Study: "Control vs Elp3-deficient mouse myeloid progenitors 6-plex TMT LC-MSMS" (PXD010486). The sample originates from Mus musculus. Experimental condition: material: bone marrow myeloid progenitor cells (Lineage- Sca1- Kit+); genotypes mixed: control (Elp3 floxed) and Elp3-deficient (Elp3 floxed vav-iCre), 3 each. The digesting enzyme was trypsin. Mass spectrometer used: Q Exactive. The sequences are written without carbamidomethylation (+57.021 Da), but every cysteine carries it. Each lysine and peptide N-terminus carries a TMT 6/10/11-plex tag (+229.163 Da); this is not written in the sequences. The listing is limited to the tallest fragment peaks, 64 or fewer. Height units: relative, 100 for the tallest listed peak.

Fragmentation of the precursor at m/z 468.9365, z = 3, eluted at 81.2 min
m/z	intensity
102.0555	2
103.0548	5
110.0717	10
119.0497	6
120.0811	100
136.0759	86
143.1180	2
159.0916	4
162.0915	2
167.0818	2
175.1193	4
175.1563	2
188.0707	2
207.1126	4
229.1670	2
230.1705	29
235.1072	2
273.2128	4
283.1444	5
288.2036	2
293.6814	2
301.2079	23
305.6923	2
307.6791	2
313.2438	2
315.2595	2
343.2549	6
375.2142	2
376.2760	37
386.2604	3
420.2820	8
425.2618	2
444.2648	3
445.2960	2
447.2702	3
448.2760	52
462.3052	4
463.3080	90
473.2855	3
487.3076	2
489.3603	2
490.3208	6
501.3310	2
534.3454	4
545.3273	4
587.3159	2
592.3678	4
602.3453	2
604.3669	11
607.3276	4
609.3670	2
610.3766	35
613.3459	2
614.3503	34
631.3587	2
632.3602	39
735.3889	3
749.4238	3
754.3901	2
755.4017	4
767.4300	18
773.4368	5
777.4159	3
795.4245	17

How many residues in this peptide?
8 residues in total.

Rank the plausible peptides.
1. AFPSYFSK, 0.99

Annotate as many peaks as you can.
120.0811 -> immonium F, 136.0759 -> immonium Y, 207.1126 -> int. FS-CO, 230.1705 -> intact tag, 235.1072 -> int. FS, 273.2128 -> a1, 301.2079 -> b1, 305.6923 -> y3++, 376.2760 -> y1, 420.2820 -> a2, 445.2960 -> y2-H2O, 448.2760 -> b2, 463.3080 -> y2, 545.3273 -> b3, 592.3678 -> y3-H2O, 604.3669 -> a4, 610.3766 -> y3, 614.3503 -> b4-H2O, 632.3602 -> b4, 767.4300 -> a5, 773.4368 -> y4, 777.4159 -> b5-H2O, 795.4245 -> b5

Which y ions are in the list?
y1, y2, y3 and y4.

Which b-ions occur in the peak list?
b1, b2, b3, b4 and b5.